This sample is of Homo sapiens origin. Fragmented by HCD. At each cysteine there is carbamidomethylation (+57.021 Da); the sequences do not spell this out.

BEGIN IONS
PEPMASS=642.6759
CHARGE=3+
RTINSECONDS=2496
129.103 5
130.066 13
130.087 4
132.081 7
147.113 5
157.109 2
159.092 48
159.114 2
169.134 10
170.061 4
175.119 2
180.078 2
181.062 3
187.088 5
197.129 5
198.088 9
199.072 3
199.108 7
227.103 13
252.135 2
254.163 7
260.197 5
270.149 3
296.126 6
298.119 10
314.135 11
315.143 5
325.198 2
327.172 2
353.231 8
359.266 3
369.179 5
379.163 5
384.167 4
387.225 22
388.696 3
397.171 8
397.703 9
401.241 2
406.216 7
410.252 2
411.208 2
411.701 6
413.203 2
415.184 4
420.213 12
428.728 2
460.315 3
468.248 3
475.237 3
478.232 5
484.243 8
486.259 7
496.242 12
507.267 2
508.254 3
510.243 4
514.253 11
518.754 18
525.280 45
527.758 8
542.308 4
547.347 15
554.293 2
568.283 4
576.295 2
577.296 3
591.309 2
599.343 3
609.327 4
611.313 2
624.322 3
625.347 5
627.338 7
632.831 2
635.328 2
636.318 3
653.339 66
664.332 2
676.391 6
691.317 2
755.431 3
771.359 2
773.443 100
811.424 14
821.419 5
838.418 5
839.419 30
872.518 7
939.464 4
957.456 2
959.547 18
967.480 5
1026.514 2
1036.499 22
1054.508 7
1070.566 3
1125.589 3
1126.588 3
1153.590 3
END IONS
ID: RPVGDQWQSVPESTVLK (0.99)
Modifications: none | Chemical formula: C85H136N24O27 | Theoretical neutral mass: 1925.0007 Da | Mass error: +2.7 ppm | Matched intensity: 75% | Cleavages seen: 15 of 16 | Source protein: tRNA (guanine-N(7)-)-methyltransferase non-catalytic subunit WDR4 (WDR4, P57081) | Protein positions: 318-334 | Organism: Homo sapiens
Fragment matches: 129.103 -> y1-H2O, 130.087 -> y1-NH3, 147.113 -> y1, 159.092 -> W immonium, 169.134 -> PV-CO internal, 197.129 -> PV internal, 199.108 -> PE-CO internal, 227.103 -> PE internal, 254.163 -> b2, 260.197 -> y2, 296.126 -> PES-H2O internal, 314.135 -> PES internal, 327.172 -> b6 2+, 353.231 -> b3, 359.266 -> y3, 369.179 -> PVGD internal, 387.225 -> y7 2+, 401.241 -> STVL internal, 410.252 -> b4, 411.208 -> b7-H2O 2+, 411.701 -> b7-NH3 2+, 413.203 -> SVPE internal, 415.184 -> PEST internal, 420.213 -> b7 2+, 460.315 -> y4, 475.237 -> b8-H2O 2+, 484.243 -> b8 2+, 507.267 -> b5-H2O, 508.254 -> b5-NH3, 514.253 -> PESTV internal, 518.754 -> b9-H2O 2+, 525.280 -> b5, 527.758 -> b9 2+, 547.347 -> y5, 568.283 -> b10-H2O 2+, 577.296 -> b10 2+, 625.347 -> a6, 627.338 -> PESTVL internal, 635.328 -> b6-H2O, 636.318 -> b6-NH3, 653.339 -> b6, 676.391 -> y6, 755.431 -> y7-H2O, 773.443 -> y7, 811.424 -> a7, 839.419 -> b7, 872.518 -> y8, 959.547 -> y9, 967.480 -> b8, 1026.514 -> a9, 1036.499 -> b9-H2O, 1054.508 -> b9